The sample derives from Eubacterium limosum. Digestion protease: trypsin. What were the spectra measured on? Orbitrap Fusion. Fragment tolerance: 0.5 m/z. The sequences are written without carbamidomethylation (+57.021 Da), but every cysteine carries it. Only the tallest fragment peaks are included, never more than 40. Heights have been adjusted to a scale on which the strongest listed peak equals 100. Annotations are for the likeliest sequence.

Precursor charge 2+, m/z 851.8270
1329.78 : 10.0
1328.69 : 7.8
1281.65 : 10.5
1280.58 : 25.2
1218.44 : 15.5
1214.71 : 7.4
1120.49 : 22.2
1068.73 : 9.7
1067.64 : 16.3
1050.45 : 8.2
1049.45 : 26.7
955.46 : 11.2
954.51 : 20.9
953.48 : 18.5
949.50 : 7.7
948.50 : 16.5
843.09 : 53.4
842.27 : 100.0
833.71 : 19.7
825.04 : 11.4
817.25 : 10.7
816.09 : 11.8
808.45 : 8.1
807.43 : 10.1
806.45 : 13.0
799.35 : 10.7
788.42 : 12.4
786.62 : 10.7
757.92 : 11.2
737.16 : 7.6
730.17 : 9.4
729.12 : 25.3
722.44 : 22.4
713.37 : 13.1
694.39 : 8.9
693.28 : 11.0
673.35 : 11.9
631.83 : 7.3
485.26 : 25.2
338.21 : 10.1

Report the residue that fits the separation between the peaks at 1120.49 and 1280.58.
Gap of 160.09 observed, consistent with residue mass 160.03 for cysteine (C) with carbamidomethylation.

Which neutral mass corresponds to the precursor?
Computed: 1701.639 Da. Method: (m/z − 1.00728) × 2.

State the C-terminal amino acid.
Arginine, R.

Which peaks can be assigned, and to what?
1049.45 [y(8)], 485.26 [y(3)], 1280.58 [y(10)], 722.44 [y(11)^2+], 1120.49 [y(9)], 948.50 [y(7)], 1218.44 [b(11)], 788.42 [y(6)], 673.35 [y(5)], 757.92 [y(12)^2+], 1281.65 [y(10) isotope], 338.21 [y(2)], 1050.45 [y(8) isotope], 949.50 [y(7) isotope], 737.16 [b(7)-H2O], 631.83 [y(10)-H2O^2+]

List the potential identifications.
GMAYCATCDGMFYR
Confidence: 99%